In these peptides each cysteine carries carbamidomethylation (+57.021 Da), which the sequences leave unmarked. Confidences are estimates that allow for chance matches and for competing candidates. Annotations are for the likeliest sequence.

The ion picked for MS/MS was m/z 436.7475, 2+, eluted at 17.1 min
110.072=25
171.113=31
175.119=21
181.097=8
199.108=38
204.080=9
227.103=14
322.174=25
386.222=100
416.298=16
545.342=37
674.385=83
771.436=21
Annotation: y3 at 416.298; y4 at 545.342; y5 at 674.385; y6 at 771.436; y6++ at 386.222; b2 at 199.108; b2-H2O at 181.097; a2 at 171.113; PE internal at 227.103
Proposed sequence: TPEEIRK
Estimated confidence: leaning
Competing matches: TPEKELR - doubtful
Observed mass: 871.480 Da

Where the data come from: Taxonomy: Equus caballus. Recorded for this sample: material: synovial fluid; extract: ProteoMiner depleted. Digestion protease: trypsin. Data were collected on Q Exactive.